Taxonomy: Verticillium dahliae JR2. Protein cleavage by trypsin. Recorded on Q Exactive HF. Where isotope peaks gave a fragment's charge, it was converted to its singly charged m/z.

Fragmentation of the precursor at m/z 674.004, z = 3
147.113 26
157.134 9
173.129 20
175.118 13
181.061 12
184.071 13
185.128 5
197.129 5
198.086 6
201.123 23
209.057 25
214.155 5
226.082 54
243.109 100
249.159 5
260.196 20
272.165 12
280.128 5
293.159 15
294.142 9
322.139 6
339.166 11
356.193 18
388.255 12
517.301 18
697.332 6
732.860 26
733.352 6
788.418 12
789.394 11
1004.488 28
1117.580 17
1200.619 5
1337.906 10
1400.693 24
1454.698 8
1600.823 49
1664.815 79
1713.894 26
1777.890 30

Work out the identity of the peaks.
y1 +K (147.113); y2 +L (260.196); y4 +GA (388.255); y5 +E (517.301); y7 +RD (788.418); y9 +TD (1004.488); y10 +I (1117.580); y12^2 +EM(+15.99) (697.332); y13^2 +A (732.860); y14^2 +L (789.394); y15 +S (1664.815); y16 +I (1777.890); b2 +NQ (243.109); b3 +I (356.193); y11-CH4SO (1200.619); y13-CH4SO (1400.693); y15-CH4SO (1600.823); y16-CH4SO (1713.894); b2-NH3 (226.082); b3-NH3 (339.166); internal LA-CO (157.134); internal IS-CO (173.129); internal LA (185.128); internal IS (201.123)

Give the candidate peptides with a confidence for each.
NQISLAEM(+15.99)ITDRDEGALK - 99%

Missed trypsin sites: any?
Count: 1. Location: after R12.

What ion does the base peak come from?
The peak at m/z 243.109 is b2: the first 2 residues (NQ), charge 1+.

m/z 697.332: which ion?
Identity of m/z 697.332: y12^2 - the last 12 residues (EMITDRDEGALK), charge 2+.